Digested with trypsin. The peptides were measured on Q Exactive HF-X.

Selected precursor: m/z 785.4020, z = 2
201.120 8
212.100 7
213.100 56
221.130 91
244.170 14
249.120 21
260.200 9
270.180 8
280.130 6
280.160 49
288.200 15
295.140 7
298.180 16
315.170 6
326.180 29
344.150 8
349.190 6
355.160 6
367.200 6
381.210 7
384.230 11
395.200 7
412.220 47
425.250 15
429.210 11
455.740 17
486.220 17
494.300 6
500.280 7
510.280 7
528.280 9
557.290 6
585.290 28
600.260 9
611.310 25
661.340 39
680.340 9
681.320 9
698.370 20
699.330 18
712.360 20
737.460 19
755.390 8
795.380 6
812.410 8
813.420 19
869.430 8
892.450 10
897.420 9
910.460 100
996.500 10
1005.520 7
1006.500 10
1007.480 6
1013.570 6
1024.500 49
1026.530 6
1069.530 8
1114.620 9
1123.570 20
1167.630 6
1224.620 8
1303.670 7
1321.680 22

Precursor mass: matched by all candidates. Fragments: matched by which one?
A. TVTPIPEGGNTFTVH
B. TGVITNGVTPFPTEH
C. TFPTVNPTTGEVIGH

Chosen: C (TFPTVNPTTGEVIGH). Matched fragment ions of the b and y series: 1 for A, 0 for B and 14 for C.

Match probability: 99%
Marked peaks: y2 213.100 | y3 326.180 | y4 425.250 | y6 611.310 | y7 712.360 | y8 813.420 | y9 910.460 | y9++ 455.740 | y10 1024.500 | y11 1123.570 | y12 1224.620 | y13 1321.680 | y13++ 661.340 | b2 249.120 | y9-H2O 892.450 | y10-H2O 1006.500 | y10-NH3 1007.480 | y13-H2O 1303.670 | b4-H2O 429.210 | b5-H2O 528.280 | a2 221.130 | internal-VIG 270.180 | internal-PTVN 412.220 | internal-PTTGE 486.220 | internal-PTTGEV 585.290